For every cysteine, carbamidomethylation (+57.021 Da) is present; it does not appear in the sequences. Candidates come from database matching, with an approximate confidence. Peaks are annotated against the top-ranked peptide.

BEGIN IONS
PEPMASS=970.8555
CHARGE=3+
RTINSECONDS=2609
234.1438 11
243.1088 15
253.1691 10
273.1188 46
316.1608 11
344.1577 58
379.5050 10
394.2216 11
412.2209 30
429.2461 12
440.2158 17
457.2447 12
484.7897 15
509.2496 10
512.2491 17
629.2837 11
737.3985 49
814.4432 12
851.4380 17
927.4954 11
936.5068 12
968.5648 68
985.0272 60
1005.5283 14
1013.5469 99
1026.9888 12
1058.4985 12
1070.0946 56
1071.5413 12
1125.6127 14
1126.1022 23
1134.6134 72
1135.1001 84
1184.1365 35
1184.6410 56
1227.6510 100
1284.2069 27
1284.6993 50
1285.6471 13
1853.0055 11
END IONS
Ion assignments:
y22 2+	1227.6510
y18 2+	1013.5469
y20 2+	1134.6134
y8	968.5648
y17 2+	985.0272
b4	344.1577
y21 2+ isotope	1184.6410
y19 2+	1070.0946
y23 2+ isotope	1284.6993
y12 2+	737.3985
b3	273.1188
y21 2+	1184.1365
y23 2+	1284.2069
y20-NH3 2+	1126.1022
b5-NH3	440.2158
y14 2+	851.4380
internal GNA	243.1088
y8 2+	484.7897
y20-H2O 2+	1125.6127
b5	457.2447
y16 2+	936.5068
a5	429.2461
a4	316.1608
y16-H2O 2+	927.4954
ID: TGNALSVELGPGILDNIYDGIQRPLER
Conf.: fairly confident, 90%
Could also be: none
Calculated mass: 2909.5247 Da
Error: +6.9 ppm
Intensity explained: 77%
Bonds covered: 12 of 26
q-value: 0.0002
Observed mass: 2909.545 Da
Order not shown by the fragments: T1-N3, G12-I13, L14-D15, N16-D19, G20-R27

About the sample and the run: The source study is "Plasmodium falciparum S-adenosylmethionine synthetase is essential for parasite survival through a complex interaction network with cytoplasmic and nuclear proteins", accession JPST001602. The sample: organism: Plasmodium falciparum; strain: NF54; extract: streptavidin pull-down of biotinylated proteins; method: nanoLC-MS/MS Orbitrap Exploris 480 DDA positive mode. The digest was prepared with trypsin. MS/MS fragmentation: HCD.